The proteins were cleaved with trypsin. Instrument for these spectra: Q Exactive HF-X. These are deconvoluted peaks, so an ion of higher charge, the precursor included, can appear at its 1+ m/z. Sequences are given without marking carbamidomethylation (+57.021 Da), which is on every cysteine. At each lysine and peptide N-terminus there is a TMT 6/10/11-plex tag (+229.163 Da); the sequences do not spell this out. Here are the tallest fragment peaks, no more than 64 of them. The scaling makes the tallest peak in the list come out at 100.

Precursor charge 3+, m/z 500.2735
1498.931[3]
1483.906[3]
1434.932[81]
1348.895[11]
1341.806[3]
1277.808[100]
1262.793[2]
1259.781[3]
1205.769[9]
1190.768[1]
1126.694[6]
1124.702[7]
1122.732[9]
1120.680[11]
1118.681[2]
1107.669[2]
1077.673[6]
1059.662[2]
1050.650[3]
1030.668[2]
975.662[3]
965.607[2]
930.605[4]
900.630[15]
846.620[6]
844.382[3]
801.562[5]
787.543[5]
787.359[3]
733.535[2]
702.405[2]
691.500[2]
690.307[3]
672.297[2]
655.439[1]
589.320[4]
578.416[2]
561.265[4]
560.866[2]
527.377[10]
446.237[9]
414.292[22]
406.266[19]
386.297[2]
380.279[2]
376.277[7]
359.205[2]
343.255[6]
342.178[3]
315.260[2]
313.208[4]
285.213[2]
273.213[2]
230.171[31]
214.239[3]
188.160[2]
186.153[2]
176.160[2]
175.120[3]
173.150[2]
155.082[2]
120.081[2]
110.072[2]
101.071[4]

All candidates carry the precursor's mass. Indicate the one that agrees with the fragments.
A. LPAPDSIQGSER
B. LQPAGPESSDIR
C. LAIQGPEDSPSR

Best fit: C
How many b and y ions does each candidate match? 2 for A, 2 for B and 11 for C.

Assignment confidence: secure, 99%
Annotation:
ion	m/z
imm(Q)	101.071
y1	175.120
tag ion	230.171
a1	315.260
y3-NH3	342.178
b1	343.255
y3	359.205
a2	386.297
b2	414.292
y4	446.237
b3	527.377
y5	561.265
b4	655.439
y6-H2O	672.297
y6	690.307
y7	787.359
y8	844.382